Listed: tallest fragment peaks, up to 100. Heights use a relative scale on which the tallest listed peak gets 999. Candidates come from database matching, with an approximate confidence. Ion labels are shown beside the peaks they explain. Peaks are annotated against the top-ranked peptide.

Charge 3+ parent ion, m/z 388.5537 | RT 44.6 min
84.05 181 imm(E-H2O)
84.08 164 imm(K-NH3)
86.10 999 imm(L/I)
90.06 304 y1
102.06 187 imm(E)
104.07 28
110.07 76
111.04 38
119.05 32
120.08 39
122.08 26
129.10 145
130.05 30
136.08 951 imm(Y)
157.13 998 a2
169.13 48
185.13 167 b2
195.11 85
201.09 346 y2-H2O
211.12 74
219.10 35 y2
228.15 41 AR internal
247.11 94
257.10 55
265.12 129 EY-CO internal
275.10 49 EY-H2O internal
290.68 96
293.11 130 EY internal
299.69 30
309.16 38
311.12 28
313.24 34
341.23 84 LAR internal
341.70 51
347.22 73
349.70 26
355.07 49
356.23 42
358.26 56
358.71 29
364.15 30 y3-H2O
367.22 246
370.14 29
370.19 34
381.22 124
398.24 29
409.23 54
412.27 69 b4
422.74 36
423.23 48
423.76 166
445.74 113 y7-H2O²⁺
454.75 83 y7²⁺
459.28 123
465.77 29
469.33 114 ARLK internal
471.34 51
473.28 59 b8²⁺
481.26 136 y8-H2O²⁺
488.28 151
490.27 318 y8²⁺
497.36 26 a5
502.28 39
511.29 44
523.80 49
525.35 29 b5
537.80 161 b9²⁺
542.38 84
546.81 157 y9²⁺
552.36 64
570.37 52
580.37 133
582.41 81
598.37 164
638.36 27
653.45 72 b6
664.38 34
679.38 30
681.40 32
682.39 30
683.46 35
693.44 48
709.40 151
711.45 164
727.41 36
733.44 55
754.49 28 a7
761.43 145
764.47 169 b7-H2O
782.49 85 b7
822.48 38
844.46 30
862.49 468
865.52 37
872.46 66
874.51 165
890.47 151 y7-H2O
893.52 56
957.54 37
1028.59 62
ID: ALARLKEYEA (confidence 0.99)
PTMs: none | Elemental formula: C52H86N14O16 | Theoretical neutral mass: 1162.6346 Da | Error: +4.0 ppm | Explained intensity: 57% | Bond coverage: 9 of 9 | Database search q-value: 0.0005 | From protein: SAM and SH3 domain-containing protein 1 (SASH1, O94885) | Protein positions: 206-215 | Neutral mass: 1162.639 Da | Stretches of unproven order: none

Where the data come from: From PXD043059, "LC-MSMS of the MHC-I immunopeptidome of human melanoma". Species sampled: Homo sapiens. Experimental condition: extract: MHC class I immunoprecipitated peptides. Data were acquired on peptides that had not been treated with a protease. Recorded on orbitrap.